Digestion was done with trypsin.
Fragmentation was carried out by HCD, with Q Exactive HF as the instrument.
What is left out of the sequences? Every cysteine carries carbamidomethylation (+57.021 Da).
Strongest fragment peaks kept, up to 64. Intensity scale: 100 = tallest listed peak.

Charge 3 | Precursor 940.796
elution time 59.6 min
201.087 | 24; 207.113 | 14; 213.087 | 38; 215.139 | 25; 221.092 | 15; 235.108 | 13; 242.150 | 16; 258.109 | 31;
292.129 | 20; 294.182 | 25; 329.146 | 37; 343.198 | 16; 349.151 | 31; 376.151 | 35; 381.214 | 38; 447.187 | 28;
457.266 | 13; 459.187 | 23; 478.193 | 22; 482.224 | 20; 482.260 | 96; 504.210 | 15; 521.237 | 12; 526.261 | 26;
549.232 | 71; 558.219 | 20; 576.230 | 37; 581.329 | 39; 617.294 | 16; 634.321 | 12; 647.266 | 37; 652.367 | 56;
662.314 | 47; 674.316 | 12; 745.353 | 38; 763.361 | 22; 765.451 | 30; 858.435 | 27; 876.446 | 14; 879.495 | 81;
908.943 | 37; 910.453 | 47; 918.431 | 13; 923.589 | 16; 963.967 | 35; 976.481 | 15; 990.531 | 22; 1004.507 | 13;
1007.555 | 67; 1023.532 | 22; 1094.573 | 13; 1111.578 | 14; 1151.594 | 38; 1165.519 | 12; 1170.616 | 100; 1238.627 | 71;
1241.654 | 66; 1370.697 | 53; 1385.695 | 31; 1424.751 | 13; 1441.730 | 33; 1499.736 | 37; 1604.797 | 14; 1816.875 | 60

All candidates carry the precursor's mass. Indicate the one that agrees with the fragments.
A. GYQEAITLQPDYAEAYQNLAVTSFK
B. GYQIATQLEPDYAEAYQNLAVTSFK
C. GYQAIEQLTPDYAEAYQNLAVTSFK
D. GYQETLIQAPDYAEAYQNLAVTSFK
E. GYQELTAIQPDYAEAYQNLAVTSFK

Selected: A, GYQEAITLQPDYAEAYQNLAVTSFK. How many b and y ions match? 23 for A, 19 for B, 19 for C, 19 for D and 21 for E.

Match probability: 99%
Fragment annotation:
ion	m/z
y10	1170.616
y4	482.260
y8	879.495
b5	549.232
y9	1007.555
y11	1241.654
y16	1816.875
y6	652.367
y12	1370.697
b6	662.314
y5	581.329
int PD	213.087
b7-H2O	745.353
y3	381.214
y16++	908.943
int QEA	329.146
int PDYAE	576.230
int PDYAEA	647.266
int PDY	376.151
y17-H2O++	963.967
y13	1441.730
b3	349.151
int QE	258.109
y7	765.451
int PDYA	447.187
b8-H2O	858.435
int IT	215.139
y2	294.182
int EA	201.087
b4	478.193
y9-NH3	990.531
b7	763.361
int YQ	292.129
int TLQ	343.198
int LQ	242.150
int QPDY	504.210
b2	221.092
b8	876.446
y14	1604.797
int YA-CO	207.113
int YA	235.108
b9	1004.507
a5	521.237
a6	634.321